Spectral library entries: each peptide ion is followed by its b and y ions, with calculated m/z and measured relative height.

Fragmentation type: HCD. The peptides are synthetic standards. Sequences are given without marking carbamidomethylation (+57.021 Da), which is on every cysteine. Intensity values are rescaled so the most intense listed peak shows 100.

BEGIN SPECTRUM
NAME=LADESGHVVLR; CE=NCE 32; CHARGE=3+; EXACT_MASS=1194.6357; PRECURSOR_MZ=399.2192
[175.119, 44] = y1
[185.128, 25] = b2
[288.203, 30] = y2
[300.155, 2] = b3
[312.203, 58] = y5++
[340.714, 29] = y6++
[384.230, 51] = y7++
[387.271, 74] = y3
[448.751, 20] = y8++
[486.340, 100] = y4
[506.265, 53] = y9++
[541.783, 40] = y10++
[623.399, 35] = y5
[680.420, 57] = y6
[767.452, 83] = y7
[896.495, 21] = y8
[1011.522, 5] = y9
END SPECTRUM

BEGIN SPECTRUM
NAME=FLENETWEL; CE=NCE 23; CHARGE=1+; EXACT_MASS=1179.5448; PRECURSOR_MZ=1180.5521
[447.224, 6] = y3
[548.271, 8] = y4
[633.288, 44] = b5
[677.314, 12] = y5
[734.336, 56] = b6
[791.357, 19] = y6
[920.400, 86] = y7
[1049.457, 100] = b8
END SPECTRUM

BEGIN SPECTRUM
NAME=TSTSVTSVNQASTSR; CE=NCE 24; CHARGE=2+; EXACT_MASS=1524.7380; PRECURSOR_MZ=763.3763
[175.119, 2] = y1
[189.087, 6] = b2
[262.151, 4] = y2
[290.135, 2] = b3
[363.199, 7] = y3
[377.167, 6] = b4
[450.231, 16] = y4
[476.235, 12] = b5
[521.268, 12] = y5
[525.762, 4] = y10++
[575.297, 3] = y11++
[577.283, 6] = b6
[618.813, 2] = y12++
[649.326, 9] = y6
[664.315, 2] = b7
[669.336, 9] = y13++
[712.852, 1] = y14++
[763.383, 92] = b8
[862.438, 22] = y8
[877.426, 1] = b9
[949.470, 44] = y9
[1005.485, 2] = b10
[1050.517, 100] = y10
[1076.522, 3] = b11
[1149.586, 14] = y11
[1236.618, 12] = y12
[1337.666, 4] = y13
END SPECTRUM

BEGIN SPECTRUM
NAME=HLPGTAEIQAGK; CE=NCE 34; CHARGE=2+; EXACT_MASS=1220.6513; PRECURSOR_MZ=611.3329
[147.113, 3] = y1
[204.134, 3] = y2
[251.150, 100] = b2
[275.171, 4] = y3
[403.230, 6] = y4
[486.261, 6] = y10++
[516.314, 8] = y5
[645.357, 3] = y6
[706.352, 3] = b7
[716.394, 3] = y7
[817.441, 2] = y8
[874.463, 4] = y9
[947.495, 1] = b9
[971.516, 99] = y10
[1084.600, 2] = y11
END SPECTRUM

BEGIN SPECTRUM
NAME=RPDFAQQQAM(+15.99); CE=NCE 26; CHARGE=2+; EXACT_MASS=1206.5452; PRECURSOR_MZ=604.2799
[166.053, 100] = y1
[237.090, 100] = y2
[254.161, 8] = b2
[358.180, 7] = b6++
[365.149, 19] = y3
[369.188, 9] = b3
[422.209, 20] = b7++
[486.238, 48] = b8++
[493.208, 16] = y4
[516.257, 14] = b4
[521.757, 57] = b9++
[587.294, 31] = b5
[621.266, 6] = y5
[692.303, 4] = y6
[715.352, 61] = b6
[839.372, 1] = y7
[843.411, 55] = b7
[971.469, 87] = b8
[1042.506, 71] = b9
END SPECTRUM

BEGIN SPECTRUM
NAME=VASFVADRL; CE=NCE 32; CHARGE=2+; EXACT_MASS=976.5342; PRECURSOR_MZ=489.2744
[132.102, 6] = y1
[171.113, 41] = b2
[258.145, 11] = b3
[287.171, 2] = y5++
[288.203, 18] = y2
[403.230, 7] = y3
[405.213, 3] = b4
[474.267, 61] = y4
[573.336, 69] = y5
[720.404, 32] = y6
[807.436, 100] = y7
[878.473, 36] = y8
END SPECTRUM